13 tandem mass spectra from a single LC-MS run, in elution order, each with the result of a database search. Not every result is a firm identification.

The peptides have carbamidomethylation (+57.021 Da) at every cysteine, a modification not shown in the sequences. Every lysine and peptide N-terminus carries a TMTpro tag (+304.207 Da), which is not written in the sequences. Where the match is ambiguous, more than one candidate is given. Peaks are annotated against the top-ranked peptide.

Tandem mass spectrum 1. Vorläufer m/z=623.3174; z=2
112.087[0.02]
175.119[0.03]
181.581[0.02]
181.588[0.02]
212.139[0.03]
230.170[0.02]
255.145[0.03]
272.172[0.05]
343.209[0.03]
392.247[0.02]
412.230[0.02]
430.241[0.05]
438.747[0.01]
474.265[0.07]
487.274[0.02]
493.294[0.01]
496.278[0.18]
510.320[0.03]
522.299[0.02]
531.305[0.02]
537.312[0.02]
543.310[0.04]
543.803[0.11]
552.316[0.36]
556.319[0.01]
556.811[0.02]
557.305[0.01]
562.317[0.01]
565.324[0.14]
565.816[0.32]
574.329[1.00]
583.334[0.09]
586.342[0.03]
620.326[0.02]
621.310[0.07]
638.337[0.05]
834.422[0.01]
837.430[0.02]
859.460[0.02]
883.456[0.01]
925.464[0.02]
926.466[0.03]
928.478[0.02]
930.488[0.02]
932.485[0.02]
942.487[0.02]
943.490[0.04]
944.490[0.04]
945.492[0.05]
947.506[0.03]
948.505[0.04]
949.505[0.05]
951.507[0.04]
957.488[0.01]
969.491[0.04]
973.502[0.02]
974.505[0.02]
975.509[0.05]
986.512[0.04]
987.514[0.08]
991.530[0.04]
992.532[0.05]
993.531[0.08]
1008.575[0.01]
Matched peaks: 175.119 -> y1; 272.172 -> y2; 343.209 -> y3; 430.241 -> y4; 586.342 -> y5; 392.247 -> b1; 493.294 -> b2; 255.145 -> y2-NH3; 412.230 -> y4-H2O; 562.317 -> b3-H3PO4; 438.747 -> b6-H3PO4^2; 487.274 -> b7-H3PO4^2; 574.329 -> parent-H3PO4^2; 112.087 -> immonium R-NH3
Candidate peptides:
- STS[+79.9663]RSAPR 90%
Formula: C41[13C]7H86N15[15N]2O19P
Calculated mass: 1244.6199 Da
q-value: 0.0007

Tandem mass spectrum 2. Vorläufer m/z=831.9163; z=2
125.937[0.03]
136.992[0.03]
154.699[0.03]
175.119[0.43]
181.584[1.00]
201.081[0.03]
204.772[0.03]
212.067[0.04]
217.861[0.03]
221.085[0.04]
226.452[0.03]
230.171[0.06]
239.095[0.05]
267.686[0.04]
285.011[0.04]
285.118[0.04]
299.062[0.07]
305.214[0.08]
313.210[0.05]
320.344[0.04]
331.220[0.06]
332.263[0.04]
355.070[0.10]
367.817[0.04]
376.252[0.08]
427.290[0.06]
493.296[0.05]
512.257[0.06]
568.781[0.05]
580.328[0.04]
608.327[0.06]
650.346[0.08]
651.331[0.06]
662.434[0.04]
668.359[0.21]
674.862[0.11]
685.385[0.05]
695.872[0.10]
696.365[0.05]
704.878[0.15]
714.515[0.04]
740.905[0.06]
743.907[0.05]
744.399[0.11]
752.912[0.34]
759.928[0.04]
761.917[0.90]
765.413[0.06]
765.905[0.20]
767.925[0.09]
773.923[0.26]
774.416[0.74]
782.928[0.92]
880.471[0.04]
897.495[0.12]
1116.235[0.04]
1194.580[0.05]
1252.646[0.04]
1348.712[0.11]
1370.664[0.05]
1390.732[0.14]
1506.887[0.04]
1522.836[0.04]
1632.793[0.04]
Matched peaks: 175.119 -> y1; 331.220 -> y2; 493.296 -> b2; 580.328 -> b3; 880.471 -> b6; 313.210 -> y2-H2O; 685.385 -> y5-H3PO4; 1390.732 -> b10-H3PO4; 695.872 -> b10-H3PO4^2; 782.928 -> parent-H3PO4^2; 305.214 -> whole tag
Candidate peptides:
- STSVSNS[+79.9663]ERRR 95%
Formula: C56[13C]7H113N22[15N]2O26P
Calculated mass: 1661.8171 Da
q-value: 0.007

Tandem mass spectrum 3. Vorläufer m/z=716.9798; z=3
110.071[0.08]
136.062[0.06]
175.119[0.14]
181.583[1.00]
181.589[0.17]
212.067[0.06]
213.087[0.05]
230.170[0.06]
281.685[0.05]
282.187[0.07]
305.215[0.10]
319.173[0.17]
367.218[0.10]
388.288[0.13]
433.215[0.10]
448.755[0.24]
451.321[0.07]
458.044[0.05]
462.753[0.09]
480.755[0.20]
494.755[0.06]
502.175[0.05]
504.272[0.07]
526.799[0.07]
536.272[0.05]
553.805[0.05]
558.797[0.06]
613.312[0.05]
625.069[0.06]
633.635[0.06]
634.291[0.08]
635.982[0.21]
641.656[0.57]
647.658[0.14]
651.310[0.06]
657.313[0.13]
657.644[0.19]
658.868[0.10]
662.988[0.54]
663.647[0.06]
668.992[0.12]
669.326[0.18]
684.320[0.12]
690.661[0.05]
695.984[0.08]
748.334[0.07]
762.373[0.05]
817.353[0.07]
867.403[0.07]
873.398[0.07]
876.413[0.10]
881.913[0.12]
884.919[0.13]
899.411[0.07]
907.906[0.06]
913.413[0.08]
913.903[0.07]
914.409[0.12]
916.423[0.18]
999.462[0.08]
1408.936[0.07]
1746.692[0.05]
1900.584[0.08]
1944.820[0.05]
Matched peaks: 175.119 -> y1; 319.173 -> y3; 433.215 -> y4; 634.291 -> y6; 748.334 -> y7; 494.755 -> b5^2; 817.353 -> y8-H3PO4; 916.423 -> y9-H3PO4; 684.320 -> parent-H3PO4^3; 110.071 -> immonium H; 305.215 -> whole tag
Candidate peptides:
- REM[+15.9949]NHM[+15.9949]VS[+79.9663]NSNNGSR 90%
Formula: C73[13C]7H135N28[15N]2O33PS2
Calculated mass: 2147.9162 Da
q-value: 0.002

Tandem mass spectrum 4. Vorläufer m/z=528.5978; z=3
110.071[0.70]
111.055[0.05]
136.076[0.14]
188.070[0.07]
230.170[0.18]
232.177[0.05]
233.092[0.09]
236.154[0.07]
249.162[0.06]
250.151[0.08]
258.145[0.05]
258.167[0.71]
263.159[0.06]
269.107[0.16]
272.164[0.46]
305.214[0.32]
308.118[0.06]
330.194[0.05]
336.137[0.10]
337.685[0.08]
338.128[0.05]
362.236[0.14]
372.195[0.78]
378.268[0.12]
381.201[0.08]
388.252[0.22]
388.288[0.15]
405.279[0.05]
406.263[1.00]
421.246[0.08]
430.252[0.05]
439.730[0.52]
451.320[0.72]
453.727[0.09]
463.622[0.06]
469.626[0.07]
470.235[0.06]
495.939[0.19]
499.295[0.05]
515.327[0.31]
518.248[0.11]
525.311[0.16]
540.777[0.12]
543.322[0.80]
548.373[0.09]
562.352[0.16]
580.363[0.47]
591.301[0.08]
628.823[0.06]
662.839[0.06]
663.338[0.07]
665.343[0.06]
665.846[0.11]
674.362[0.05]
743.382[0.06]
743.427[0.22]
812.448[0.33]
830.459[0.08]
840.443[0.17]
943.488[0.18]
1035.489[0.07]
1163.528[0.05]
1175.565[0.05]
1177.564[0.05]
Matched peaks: 451.320 -> y1; 580.363 -> y2; 743.427 -> y3; 406.263 -> b1; 543.322 -> b2; 272.164 -> b2^2; 674.362 -> b3; 337.685 -> b3^2; 562.352 -> y2-H2O; 812.448 -> y4-H3PO4; 943.488 -> y5-H3PO4; 540.777 -> y6-H3PO4^2; 525.311 -> b2-H2O; 263.159 -> b2-H2O^2; 743.382 -> b4-H3PO4; 372.195 -> b4-H3PO4^2; 453.727 -> b5-H3PO4^2; 1035.489 -> b6-H3PO4; 518.248 -> b6-H3PO4^2; 378.268 -> a1; 515.327 -> a2; 495.939 -> parent-H3PO4^3; 269.107 -> internal HM; 110.071 -> immonium H; 136.076 -> immonium Y; 305.214 -> whole tag
Candidate peptides:
- THMS[+79.9663]YEK 99%
Formula: C54[13C]14H109N12[15N]4O22PS
Calculated mass: 1582.7712 Da

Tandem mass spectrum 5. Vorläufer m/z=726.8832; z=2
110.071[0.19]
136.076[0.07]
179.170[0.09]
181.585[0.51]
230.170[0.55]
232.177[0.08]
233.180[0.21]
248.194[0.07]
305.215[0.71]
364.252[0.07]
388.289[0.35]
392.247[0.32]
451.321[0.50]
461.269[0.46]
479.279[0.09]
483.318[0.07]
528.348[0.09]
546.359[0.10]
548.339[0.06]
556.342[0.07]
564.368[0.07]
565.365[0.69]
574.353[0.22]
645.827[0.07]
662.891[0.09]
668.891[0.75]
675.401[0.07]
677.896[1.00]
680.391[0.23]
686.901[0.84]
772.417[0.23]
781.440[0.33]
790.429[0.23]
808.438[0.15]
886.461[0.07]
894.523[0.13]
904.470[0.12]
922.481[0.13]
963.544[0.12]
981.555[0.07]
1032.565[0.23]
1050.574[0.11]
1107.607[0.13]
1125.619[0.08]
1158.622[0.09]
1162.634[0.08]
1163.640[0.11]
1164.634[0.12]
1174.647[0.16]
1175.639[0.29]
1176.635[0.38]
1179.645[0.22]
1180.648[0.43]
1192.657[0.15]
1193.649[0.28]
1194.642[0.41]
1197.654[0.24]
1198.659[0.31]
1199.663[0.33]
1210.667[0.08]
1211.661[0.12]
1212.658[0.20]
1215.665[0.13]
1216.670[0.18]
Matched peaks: 451.321 -> y1; 565.365 -> y2; 680.391 -> y3; 781.440 -> y4; 894.523 -> y5; 392.247 -> b1; 548.339 -> y2-NH3; 963.544 -> y6-H3PO4; 461.269 -> b2-H3PO4; 574.353 -> b3-H3PO4; 675.401 -> b4-H3PO4; 790.429 -> b5-H3PO4; 904.470 -> b6-H3PO4; 364.252 -> a1; 677.896 -> parent-H3PO4^2; 305.215 -> whole tag
Candidate peptides:
- SS[+79.9663]ITDNK 95%
Formula: C46[13C]14H104N11[15N]4O23P
Calculated mass: 1451.7518 Da
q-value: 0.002

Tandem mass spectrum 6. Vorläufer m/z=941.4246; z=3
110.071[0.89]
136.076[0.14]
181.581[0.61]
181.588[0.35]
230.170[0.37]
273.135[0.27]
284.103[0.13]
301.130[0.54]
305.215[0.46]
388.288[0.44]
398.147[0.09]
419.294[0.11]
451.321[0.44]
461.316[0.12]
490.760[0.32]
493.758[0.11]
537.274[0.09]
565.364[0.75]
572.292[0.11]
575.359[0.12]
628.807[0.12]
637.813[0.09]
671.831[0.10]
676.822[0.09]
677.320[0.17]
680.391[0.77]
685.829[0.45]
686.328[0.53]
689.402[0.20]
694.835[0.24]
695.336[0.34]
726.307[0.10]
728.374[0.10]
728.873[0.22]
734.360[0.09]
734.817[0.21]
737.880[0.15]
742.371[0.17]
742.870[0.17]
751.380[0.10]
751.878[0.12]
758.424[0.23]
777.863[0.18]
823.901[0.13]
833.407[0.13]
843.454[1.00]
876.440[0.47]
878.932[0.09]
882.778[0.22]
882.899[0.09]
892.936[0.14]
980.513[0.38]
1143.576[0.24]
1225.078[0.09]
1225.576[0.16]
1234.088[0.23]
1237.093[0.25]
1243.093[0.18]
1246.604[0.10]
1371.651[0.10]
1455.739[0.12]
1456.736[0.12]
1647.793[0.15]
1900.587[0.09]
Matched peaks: 451.321 -> y1; 565.364 -> y2; 680.391 -> y3; 843.454 -> y4; 980.513 -> y5; 490.760 -> y5^2; 1143.576 -> y6; 572.292 -> y6^2; 742.870 -> y9^2; 461.316 -> b1; 575.359 -> b2; 689.402 -> b3; 734.360 -> y9-NH3^2; 758.424 -> b4-H3PO4; 493.758 -> b6-H3PO4^2; 537.274 -> b7-H3PO4^2; 734.817 -> b10-H3PO4^2; 273.135 -> internal YH-CO; 301.130 -> internal YH; 110.071 -> immonium H; 136.076 -> immonium Y; 305.215 -> whole tag
Candidate peptides:
- RNNS[+79.9663]NNSS[+79.9663]NNIYHYDNK 85%
- RNNS[+79.9663]NNS[+79.9663]SNNIYHYDNK 5%
Formula: C99[13C]14H176N32[15N]4O44P2
Calculated mass: 2821.2467 Da

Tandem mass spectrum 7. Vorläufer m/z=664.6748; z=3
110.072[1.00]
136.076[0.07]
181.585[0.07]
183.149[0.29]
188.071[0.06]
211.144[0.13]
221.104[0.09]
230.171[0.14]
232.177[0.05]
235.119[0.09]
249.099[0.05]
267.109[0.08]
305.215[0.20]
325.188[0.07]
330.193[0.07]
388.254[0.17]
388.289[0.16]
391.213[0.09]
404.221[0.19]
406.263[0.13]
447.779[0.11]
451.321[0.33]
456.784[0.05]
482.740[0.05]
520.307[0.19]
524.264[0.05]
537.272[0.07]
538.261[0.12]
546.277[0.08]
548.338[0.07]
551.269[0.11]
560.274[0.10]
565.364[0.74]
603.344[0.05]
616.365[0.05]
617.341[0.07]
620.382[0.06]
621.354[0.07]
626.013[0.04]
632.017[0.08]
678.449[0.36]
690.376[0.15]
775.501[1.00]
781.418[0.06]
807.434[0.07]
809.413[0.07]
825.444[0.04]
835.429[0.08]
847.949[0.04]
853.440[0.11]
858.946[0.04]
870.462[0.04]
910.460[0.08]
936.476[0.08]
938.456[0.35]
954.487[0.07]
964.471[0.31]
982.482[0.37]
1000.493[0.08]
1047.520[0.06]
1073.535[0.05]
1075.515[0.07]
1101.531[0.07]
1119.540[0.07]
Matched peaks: 451.321 -> y1; 565.364 -> y2; 678.449 -> y3; 775.501 -> y4; 388.254 -> y4^2; 456.784 -> y5^2; 406.263 -> b1; 520.307 -> b2; 621.354 -> b3; 548.338 -> y2-NH3; 603.344 -> b3-H2O; 690.376 -> b4-H3PO4; 853.440 -> b5-H3PO4; 982.482 -> b6-H3PO4; 1119.540 -> b7-H3PO4; 560.274 -> b7-H3PO4^2; 632.017 -> parent-H3PO4^3; 183.149 -> internal PL-CO; 211.144 -> internal PL; 235.119 -> internal HP; 249.099 -> internal EH-H2O; 267.109 -> internal EH; 325.188 -> internal PLN; 110.072 -> immonium H; 136.076 -> immonium Y; 305.215 -> whole tag
Candidate peptides:
- TNTS[+79.9663]YEHPLNK 95%
Formula: C72[13C]14H137N18[15N]4O29P
Calculated mass: 1991.0011 Da

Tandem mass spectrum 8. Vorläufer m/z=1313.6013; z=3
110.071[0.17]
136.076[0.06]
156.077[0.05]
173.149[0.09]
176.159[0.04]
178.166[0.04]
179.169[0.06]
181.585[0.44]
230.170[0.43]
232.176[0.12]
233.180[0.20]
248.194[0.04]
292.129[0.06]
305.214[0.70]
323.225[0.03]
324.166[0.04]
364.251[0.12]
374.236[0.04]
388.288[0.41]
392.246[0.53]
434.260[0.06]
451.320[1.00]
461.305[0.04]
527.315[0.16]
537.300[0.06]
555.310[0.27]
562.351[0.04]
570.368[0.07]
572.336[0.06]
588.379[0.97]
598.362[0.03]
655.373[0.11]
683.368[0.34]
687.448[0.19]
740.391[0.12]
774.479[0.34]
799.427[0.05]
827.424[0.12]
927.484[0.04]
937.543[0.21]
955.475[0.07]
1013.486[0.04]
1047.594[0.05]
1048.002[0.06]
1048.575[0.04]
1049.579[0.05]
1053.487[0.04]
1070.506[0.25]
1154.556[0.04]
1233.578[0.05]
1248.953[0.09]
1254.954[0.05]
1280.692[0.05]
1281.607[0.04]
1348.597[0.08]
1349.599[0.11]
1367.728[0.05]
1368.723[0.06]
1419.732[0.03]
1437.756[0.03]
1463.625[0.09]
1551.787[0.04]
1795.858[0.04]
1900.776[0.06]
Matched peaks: 451.320 -> y1; 588.379 -> y2; 687.448 -> y3; 774.479 -> y4; 937.543 -> y5; 1280.692 -> y8; 1367.728 -> y9; 392.246 -> b1; 555.310 -> b2; 683.368 -> b3; 740.391 -> b4; 827.424 -> b5; 955.475 -> b6; 1070.506 -> b7; 1233.578 -> b8; 1348.597 -> b9; 1463.625 -> b10; 570.368 -> y2-H2O; 1047.594 -> y6-H2O; 1048.575 -> y6-NH3; 537.300 -> b2-H2O; 1053.487 -> b7-NH3; 364.251 -> a1; 527.315 -> a2; 655.373 -> a3; 799.427 -> a5; 927.484 -> a6; 292.129 -> internal YQ; 324.166 -> internal SVH; 562.351 -> internal KE; 110.071 -> immonium H; 136.076 -> immonium Y; 305.214 -> whole tag; 1349.599 -> b9+i; 1368.723 -> y9+i
Candidate peptides:
- SYQGSQDYDDKES[+79.9663]VNS[+79.9663]SSQQYSVHK 85%
- SYQGSQDYDDKES[+79.9663]VNSS[+79.9663]SQQYSVHK 5%
- SYQGSQDYDDKESVNS[+79.9663]S[+79.9663]SQQYSVHK 5%
Formula: C143[13C]21H253N37[15N]6O64P2
Calculated mass: 3937.7866 Da
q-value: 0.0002

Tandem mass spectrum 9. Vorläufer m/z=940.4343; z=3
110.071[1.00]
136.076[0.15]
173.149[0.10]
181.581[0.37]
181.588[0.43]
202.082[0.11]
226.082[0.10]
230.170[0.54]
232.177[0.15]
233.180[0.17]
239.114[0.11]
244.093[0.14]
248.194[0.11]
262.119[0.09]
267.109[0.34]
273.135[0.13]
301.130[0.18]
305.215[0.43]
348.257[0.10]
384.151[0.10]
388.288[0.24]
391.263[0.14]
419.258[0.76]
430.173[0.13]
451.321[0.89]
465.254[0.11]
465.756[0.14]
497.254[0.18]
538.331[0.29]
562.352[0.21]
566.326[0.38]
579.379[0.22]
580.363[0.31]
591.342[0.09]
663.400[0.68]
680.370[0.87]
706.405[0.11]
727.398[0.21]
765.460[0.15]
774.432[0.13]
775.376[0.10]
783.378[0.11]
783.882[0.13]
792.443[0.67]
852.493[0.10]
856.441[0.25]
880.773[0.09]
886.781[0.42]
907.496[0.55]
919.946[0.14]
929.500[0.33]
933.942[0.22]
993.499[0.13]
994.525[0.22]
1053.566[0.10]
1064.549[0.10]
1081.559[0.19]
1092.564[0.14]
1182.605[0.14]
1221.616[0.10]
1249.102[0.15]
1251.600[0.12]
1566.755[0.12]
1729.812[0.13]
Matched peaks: 451.321 -> y1; 580.363 -> y2; 727.398 -> y3; 856.441 -> y4; 993.499 -> y5; 497.254 -> y5^2; 419.258 -> b1; 566.326 -> b2; 680.370 -> b3; 907.496 -> b5; 994.525 -> b6; 1081.559 -> b7; 1182.605 -> b8; 562.352 -> y2-H2O; 663.400 -> y3-CH4SO; 792.443 -> y4-CH4SO; 929.500 -> y5-CH4SO; 465.254 -> y5-CH4SO^2; 1092.564 -> y6-CH4SO; 1221.616 -> b9-H2O; 391.263 -> a1; 538.331 -> a2; 1053.566 -> a7; 202.082 -> internal NS; 226.082 -> internal NE-H2O; 239.114 -> internal HE-CO; 244.093 -> internal NE; 262.119 -> internal FN; 267.109 -> internal HE; 273.135 -> internal YH-CO; 301.130 -> internal YH; 430.173 -> internal EYH; 110.071 -> immonium H; 136.076 -> immonium Y; 305.215 -> whole tag
Candidate peptides:
- NFNLNSSTGT[+79.9663]NEYHEM[+15.9949]EK 65%
- NFNLNSSTGTNEY[+79.9663]HEM[+15.9949]EK 20%
- NFNLNSST[+79.9663]GTNEYHEM[+15.9949]EK 10%

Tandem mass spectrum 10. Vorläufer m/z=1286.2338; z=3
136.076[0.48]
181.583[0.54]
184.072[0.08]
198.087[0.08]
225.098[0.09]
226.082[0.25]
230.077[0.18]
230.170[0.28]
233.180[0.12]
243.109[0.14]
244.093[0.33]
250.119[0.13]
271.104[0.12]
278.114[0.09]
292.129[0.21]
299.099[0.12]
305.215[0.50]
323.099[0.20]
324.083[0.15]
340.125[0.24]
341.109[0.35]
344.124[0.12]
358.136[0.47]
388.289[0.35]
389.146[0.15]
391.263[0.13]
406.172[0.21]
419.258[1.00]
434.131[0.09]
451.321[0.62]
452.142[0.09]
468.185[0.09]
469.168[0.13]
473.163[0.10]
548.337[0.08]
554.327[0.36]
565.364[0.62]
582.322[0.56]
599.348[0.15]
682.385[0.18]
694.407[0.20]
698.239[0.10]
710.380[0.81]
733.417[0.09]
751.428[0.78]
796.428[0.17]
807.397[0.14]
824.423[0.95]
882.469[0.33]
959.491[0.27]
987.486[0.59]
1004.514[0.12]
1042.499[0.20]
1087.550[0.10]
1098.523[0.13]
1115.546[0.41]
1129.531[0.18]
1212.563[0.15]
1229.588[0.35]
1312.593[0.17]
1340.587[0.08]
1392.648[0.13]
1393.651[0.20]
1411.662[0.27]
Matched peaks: 451.321 -> y1; 565.364 -> y2; 694.407 -> y3; 751.428 -> y4; 882.469 -> y5; 1042.499 -> y6; 1129.531 -> y7; 419.258 -> b1; 582.322 -> b2; 710.380 -> b3; 824.423 -> b4; 987.486 -> b5; 1115.546 -> b6; 1229.588 -> b7; 1392.648 -> b8; 548.337 -> y2-NH3; 733.417 -> y4-H2O; 1312.593 -> y9-H3PO4; 1411.662 -> y10-H3PO4; 807.397 -> b4-NH3; 1098.523 -> b6-NH3; 1212.563 -> b7-NH3; 391.263 -> a1; 554.327 -> a2; 682.385 -> a3; 796.428 -> a4; 959.491 -> a5; 1087.550 -> a6; 230.077 -> internal ND; 243.109 -> internal QN; 244.093 -> internal DQ; 250.119 -> internal NY-CO; 278.114 -> internal NY; 292.129 -> internal YQ; 358.136 -> internal QND; 406.172 -> internal YQN; 473.163 -> internal DQND; 136.076 -> immonium Y; 305.215 -> whole tag; 1393.651 -> b8+i
Candidate peptides:
- NYQNYQNYQNDQNDQIVS[+79.9663]NSCMGENK 90%
- NYQNYQNYQNDQNDQIVSNS[+79.9663]CMGENK 5%
Formula: C144[13C]14H241N42[15N]4O60PS2
Calculated mass: 3855.6751 Da
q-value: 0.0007

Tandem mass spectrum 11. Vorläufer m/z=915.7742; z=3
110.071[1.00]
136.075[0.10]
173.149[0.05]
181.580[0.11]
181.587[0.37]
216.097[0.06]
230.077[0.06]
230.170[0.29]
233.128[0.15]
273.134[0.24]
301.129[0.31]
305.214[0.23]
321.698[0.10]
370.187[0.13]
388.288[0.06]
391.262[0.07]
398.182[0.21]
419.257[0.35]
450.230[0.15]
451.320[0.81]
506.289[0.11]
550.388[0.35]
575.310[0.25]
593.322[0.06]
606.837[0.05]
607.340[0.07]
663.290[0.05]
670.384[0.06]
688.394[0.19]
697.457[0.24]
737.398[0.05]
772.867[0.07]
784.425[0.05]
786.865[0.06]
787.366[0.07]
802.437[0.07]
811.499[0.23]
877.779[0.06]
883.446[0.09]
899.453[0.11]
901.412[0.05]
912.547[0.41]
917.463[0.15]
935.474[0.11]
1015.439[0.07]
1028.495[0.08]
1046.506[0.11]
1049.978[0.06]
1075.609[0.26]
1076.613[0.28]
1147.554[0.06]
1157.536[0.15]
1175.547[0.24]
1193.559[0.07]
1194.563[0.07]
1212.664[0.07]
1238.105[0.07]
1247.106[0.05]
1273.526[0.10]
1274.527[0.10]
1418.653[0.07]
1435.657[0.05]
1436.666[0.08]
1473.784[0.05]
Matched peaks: 451.320 -> y1; 550.388 -> y2; 697.457 -> y3; 811.499 -> y4; 912.547 -> y5; 1075.609 -> y6; 1212.664 -> y7; 606.837 -> y7^2; 419.257 -> b1; 506.289 -> b2; 1015.439 -> b6; 1273.526 -> b8; 1028.495 -> y14-NH3^2; 575.310 -> b3-H3PO4; 688.394 -> b4-H3PO4; 802.437 -> b5-H3PO4; 917.463 -> b6-H3PO4; 1046.506 -> b7-H3PO4; 1175.547 -> b8-H3PO4; 1435.657 -> b10-H3PO4; 786.865 -> b11-H3PO4^2; 391.262 -> a1; 216.097 -> internal TN; 230.077 -> internal ND; 273.134 -> internal YH-CO; 301.129 -> internal YH; 398.182 -> internal PYH; 110.071 -> immonium H; 136.075 -> immonium Y; 305.214 -> whole tag; 607.340 -> y7^2+i; 787.366 -> b11-H3PO4^2+i; 1076.613 -> y6+i; 1274.527 -> b8+i; 1436.666 -> b10-H3PO4+i
Candidate peptides:
- NSS[+79.9663]INDEEPYHYTNFVK 98%
Formula: C107[13C]14H180N25[15N]4O41P
Calculated mass: 2744.2980 Da
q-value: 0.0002

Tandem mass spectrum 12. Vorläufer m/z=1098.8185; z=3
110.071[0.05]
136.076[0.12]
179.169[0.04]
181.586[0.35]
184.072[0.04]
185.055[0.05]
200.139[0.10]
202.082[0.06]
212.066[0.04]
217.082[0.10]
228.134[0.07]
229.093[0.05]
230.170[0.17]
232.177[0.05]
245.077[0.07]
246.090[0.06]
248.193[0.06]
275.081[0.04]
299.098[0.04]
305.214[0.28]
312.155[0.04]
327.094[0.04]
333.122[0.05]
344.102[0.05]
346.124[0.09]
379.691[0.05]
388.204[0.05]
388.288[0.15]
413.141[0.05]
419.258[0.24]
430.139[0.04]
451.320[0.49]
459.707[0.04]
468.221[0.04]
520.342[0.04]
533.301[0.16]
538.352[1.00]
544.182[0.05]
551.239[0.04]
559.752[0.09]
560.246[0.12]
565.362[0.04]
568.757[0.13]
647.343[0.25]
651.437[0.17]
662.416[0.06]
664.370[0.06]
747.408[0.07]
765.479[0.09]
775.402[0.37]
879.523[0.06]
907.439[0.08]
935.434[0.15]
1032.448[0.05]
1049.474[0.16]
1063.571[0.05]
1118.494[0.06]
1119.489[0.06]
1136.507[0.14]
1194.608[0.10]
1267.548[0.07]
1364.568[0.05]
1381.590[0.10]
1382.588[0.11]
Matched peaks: 451.320 -> y1; 538.352 -> y2; 651.437 -> y3; 765.479 -> y4; 879.523 -> y5; 419.258 -> b1; 533.301 -> b2; 647.343 -> b3; 775.402 -> b4; 935.434 -> b5; 1049.474 -> b6; 1136.507 -> b7; 1267.548 -> b8; 1381.590 -> b9; 520.342 -> y2-H2O; 1063.571 -> y7-H3PO4; 1194.608 -> y8-H3PO4; 1032.448 -> b6-NH3; 1118.494 -> b7-H2O; 1119.489 -> b7-NH3; 1364.568 -> b9-NH3; 747.408 -> a4; 907.439 -> a5; 184.072 -> internal NS-H2O; 200.139 -> internal NI-CO; 202.082 -> internal NS; 217.082 -> internal TD; 228.134 -> internal NI; 229.093 -> internal NN; 245.077 -> internal DE; 246.090 -> internal MN; 275.081 -> internal CN; 333.122 -> internal NSM; 346.124 -> internal TDE; 136.076 -> immonium Y; 305.214 -> whole tag; 1382.588 -> b9+i
Candidate peptides:
- NNNQCNSMNITDEYMS[+79.9663]DNNISK 98%
Formula: C117[13C]14H211N34[15N]4O52PS3
Calculated mass: 3293.4285 Da

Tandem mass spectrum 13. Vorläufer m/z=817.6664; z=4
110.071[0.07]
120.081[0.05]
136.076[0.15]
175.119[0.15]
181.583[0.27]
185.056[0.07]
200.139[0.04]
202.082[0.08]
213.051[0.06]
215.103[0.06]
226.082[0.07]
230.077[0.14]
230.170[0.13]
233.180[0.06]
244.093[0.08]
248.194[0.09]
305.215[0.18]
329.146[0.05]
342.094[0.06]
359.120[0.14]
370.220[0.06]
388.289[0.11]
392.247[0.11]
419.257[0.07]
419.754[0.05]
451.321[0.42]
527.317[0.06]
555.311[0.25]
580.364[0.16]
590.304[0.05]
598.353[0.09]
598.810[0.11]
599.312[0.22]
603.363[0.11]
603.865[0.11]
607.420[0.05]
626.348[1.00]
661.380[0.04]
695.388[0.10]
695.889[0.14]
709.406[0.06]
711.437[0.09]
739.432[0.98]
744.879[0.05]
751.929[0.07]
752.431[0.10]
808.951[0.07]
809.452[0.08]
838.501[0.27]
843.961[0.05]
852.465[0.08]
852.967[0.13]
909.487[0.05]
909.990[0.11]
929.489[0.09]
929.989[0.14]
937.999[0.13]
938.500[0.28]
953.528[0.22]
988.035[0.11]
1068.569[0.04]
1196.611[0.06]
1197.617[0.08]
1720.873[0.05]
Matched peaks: 175.119 -> y1; 607.420 -> y2; 603.363 -> y7^2; 392.247 -> b1; 555.311 -> b2; 626.348 -> b3; 739.432 -> b4; 838.501 -> b5; 953.528 -> b6; 1196.611 -> b8; 695.388 -> y9-H3PO4^2; 751.929 -> y10-H3PO4^2; 808.951 -> y11-H3PO4^2; 852.465 -> y12-H3PO4^2; 909.487 -> y13-H3PO4^2; 937.999 -> y14-H3PO4^2; 527.317 -> a2; 598.353 -> a3; 711.437 -> a4; 202.082 -> internal NS; 215.103 -> internal VD; 226.082 -> internal NE-H2O; 230.077 -> internal DN; 244.093 -> internal NE; 329.146 -> internal VDN; 359.120 -> internal DNE; 136.076 -> immonium Y; 305.215 -> whole tag; 603.865 -> y7^2+i; 695.889 -> y9-H3PO4^2+i; 752.431 -> y10-H3PO4^2+i; 809.452 -> y11-H3PO4^2+i; 852.967 -> y12-H3PO4^2+i; 909.990 -> y13-H3PO4^2+i; 938.500 -> y14-H3PO4^2+i; 1197.617 -> b8+i
Candidate peptides:
- SYALVDNEVGNSNIS[+79.9663]DEENIIKR 99%
Formula: C124[13C]14H226N33[15N]4O51P
Calculated mass: 3266.6317 Da
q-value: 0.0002

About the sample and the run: Sampled organism(s): Plasmodium falciparum 3D7. The study examines how stimulation loop phosphorylation (T695) and cGMP binding regulate the Plasmodium falciparum cGMP-dependent protein kinase PKG during egress. Schizonts from a PKG-GFP control line and rapamycin-treated T695A and T695E mutant lines were synchronised with compound 2, released for 15 minutes, and profiled by TMTpro 18-plex phosphoproteomics. All conditions are mixed in each run. Saponin-lysed schizonts, urea extraction, LysC/trypsin digestion, TMTpro 18-plex labelling, SMOAC (TiO2 and Fe-NTA) phosphopeptide enrichment, high-pH reversed-phase fractionation; nanoLC on 50 cm EASY-Spray column, Orbitrap DDA with HCD MS2 and SPS MS3. Recorded for this sample: strain: 3D7; material: schizonts; treatment: compound 2 for 2 h then washout for 15 min; extract: phosphopeptides (SMOAC TiO2 and Fe-NTA), high pH reversed-phase fraction; tmt mix: PKG-GFP control, pkg T695A and pkg T695E lines (rapamycin treated), 3 biological x 2 technical replicates; fraction: 4. The sample was digested using trypsin. Instrument = Orbitrap Eclipse; fragmentation = HCD.